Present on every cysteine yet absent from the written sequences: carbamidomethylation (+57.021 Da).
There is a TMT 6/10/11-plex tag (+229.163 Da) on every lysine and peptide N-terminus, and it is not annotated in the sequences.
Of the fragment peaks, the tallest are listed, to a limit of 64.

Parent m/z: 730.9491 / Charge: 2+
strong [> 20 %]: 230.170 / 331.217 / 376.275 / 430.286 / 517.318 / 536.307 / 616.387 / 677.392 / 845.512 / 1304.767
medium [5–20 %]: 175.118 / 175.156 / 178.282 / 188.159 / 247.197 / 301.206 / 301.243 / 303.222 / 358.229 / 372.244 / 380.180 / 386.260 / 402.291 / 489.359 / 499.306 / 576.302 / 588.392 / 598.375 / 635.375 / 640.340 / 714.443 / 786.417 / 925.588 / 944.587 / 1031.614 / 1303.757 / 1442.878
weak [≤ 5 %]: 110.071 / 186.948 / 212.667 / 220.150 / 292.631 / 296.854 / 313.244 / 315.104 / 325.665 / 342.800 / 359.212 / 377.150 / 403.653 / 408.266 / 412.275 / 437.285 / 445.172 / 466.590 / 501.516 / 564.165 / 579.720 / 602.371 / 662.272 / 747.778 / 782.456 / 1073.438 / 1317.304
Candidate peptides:
  TVSVLPVCK: almost certain
Modified residues: only the fixed ones
Molecular formula: C60[13C]8H119N13[15N]2O17S
Calculated monoisotopic mass: 1459.8838 Da
Mass error: -0.1 ppm
Cleavages seen: 7 of 8
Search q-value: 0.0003
Protein: NHL repeat-containing protein 2 (Nhlrc2, Q8BZW8)
Protein positions: 564-572
Taxon: Mus musculus
Interpreted peaks:
mz,ion
230.170,tag ion
517.318,b3
616.387,b4
376.275,y1
331.217,b1
845.512,y5
430.286,b2
536.307,y2
588.392,a4
598.375,b4-H2O
499.306,b3-H2O
1031.614,y7
635.375,y3
402.291,a2
925.588,b7
303.222,a1
944.587,y6
412.275,b2-H2O

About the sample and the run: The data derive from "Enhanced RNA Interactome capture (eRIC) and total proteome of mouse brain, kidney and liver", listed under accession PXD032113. Source species: Mus musculus. Experimental condition: strain: C57BL/6J; genotype: wild type. Protease: trypsin. Note that the instrument was Orbitrap Fusion Lumos.